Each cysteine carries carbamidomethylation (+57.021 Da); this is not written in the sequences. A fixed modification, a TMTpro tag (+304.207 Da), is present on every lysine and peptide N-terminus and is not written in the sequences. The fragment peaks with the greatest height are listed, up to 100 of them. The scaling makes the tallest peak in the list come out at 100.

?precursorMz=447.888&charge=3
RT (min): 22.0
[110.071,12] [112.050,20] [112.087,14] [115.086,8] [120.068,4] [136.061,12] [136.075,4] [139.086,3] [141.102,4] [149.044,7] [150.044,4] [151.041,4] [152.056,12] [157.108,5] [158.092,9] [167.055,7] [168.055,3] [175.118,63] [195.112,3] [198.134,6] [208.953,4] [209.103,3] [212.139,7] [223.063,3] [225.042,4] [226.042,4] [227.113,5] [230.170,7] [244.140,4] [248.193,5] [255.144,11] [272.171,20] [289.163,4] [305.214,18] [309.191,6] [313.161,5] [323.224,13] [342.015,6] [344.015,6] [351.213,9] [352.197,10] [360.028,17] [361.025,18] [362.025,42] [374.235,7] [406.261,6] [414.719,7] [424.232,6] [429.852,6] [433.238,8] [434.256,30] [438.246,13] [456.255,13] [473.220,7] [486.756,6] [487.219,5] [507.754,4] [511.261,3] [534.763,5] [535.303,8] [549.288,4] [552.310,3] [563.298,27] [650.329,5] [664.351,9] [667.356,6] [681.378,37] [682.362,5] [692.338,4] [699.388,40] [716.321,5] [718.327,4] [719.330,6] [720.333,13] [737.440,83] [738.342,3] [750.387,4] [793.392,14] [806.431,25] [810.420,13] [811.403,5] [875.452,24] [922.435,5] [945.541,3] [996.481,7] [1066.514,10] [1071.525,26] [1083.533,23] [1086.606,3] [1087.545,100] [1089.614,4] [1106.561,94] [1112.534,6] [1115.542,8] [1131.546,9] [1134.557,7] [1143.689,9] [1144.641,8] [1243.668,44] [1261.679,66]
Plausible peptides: {"EESRS[+79.9663]PPR": 0.95}
Molecular formula: C46[13C]7H90N15[15N]2O21P
Theoretical neutral mass: 1340.6410 Da
Explained intensity: 27%
Protein match: MORC family CW-type zinc finger protein 4 (Morc4, Q8BMD7)
Location: 537-544
Protein's organism: Mus musculus
Measured neutral mass: 1340.642 Da
Order not shown by the fragments: none
Annotation: 112.087 [immonium R-NH3], 157.108 [y1-H2O+], 158.092 [y1-NH3+], 175.118 [y1+], 255.144 [y2-NH3+], 272.171 [y2+], 305.214 [tag ion], 351.213 [y3-H2O+], 352.197 [y3-NH3+], 406.261 [a1+], 434.256 [b1+], 438.246 [y4-H3PO4+], 486.756 [b6-H3PO4++], 487.219 [b5++], 535.303 [a2+], 563.298 [b2+], 650.329 [b3+], 681.378 [y6-H3PO4+], 806.431 [b4+], 810.420 [y7-H3PO4+], 875.452 [b5-H3PO4+]

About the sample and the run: Sample source (organism): Mus musculus. Conditions of this sample: material: chondrocytes; extract: phosphopeptide enriched (Fe-NTA); fraction: 01. The protease here was trypsin. For these measurements the instrument was Orbitrap Fusion Lumos.